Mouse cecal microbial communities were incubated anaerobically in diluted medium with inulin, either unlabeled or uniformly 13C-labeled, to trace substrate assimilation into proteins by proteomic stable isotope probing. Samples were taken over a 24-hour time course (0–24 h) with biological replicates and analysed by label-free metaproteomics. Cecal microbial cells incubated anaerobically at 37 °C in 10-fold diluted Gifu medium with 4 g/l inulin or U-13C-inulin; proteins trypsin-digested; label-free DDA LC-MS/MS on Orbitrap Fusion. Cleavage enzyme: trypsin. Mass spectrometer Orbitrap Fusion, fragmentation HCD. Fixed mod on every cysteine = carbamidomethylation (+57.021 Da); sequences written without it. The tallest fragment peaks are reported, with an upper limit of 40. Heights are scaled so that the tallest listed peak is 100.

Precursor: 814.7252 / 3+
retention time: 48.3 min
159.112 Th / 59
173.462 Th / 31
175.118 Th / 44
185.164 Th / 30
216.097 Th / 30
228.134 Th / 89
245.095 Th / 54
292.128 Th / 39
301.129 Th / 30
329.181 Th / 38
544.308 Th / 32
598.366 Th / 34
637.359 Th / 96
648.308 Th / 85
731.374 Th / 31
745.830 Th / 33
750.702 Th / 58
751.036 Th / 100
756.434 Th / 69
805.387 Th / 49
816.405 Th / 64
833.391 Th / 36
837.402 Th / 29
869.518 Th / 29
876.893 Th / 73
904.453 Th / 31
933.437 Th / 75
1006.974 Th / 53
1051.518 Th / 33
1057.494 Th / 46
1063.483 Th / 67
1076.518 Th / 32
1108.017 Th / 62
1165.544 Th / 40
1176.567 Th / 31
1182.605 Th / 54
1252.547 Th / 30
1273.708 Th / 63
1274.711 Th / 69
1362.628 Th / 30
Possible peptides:
* LNTTFIYVTHDQTEAM[+15.9949]TLGDR	90%
Modified residues: oxidation on M16
Chemical formula: C105H164N28O37S
Calculated mass: 2441.1533 Da
Backbone bonds with an ion: 8 of 20
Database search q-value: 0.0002
Neutral mass: 2441.154 Da
Residues the ladder does not order: L1-N2, Y7-V8, T9-H10, D11-D20
Fragment ions: 175.118 (y1) | 228.134 (b2) | 329.181 (b3) | 745.830 (y13^2) | 876.893 (y15^2) | 933.437 (y16^2) | 1006.974 (y17^2) | 1057.494 (y18^2) | 1108.017 (y19^2) | 1252.547 (y11)